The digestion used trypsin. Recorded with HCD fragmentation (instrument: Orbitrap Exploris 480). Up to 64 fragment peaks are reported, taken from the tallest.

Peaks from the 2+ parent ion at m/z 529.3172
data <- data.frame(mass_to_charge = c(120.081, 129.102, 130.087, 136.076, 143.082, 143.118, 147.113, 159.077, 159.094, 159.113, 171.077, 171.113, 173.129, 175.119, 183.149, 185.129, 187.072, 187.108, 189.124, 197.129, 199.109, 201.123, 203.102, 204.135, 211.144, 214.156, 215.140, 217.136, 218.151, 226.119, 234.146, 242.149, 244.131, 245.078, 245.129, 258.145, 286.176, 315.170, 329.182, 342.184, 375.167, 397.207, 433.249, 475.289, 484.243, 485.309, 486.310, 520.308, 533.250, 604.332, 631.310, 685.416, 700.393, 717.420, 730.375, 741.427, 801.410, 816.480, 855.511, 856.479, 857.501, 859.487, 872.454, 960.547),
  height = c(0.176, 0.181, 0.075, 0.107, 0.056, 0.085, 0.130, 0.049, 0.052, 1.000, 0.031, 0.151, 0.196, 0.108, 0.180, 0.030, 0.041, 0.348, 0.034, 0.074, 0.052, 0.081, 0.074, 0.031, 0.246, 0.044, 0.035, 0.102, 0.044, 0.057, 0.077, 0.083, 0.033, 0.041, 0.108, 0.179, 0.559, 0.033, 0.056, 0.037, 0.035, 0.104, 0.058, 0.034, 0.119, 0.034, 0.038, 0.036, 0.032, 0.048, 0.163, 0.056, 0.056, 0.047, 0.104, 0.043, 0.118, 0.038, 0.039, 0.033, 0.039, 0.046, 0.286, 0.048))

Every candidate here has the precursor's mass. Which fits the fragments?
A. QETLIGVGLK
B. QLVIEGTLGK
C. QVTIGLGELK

Chosen: B (QLVIEGTLGK). Matched b and y ion counts: 2 for A, 8 for B and 2 for C.

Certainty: 99%
Peak identities: y1 +K at 147.113; y2 +G at 204.135; y5 +GTL at 475.289; y6 +E at 604.332; y7 +I at 717.420; y8 +V at 816.480; b2 +QL at 242.149; b7 at 741.427; y1-H2O at 129.102; y1-NH3 at 130.087; y2-NH3 at 187.108; y7-NH3 at 700.393; a2 at 214.156; prec-H2O²⁺ at 520.308
Probable second peptide in the scan: SVAAVFSYSK (2+), giving y2 at 234.146; b3 at 258.145; b4 at 329.182; y3 at 397.207; y4 at 484.243; y5 at 631.310; y6 at 730.375; y8 at 872.454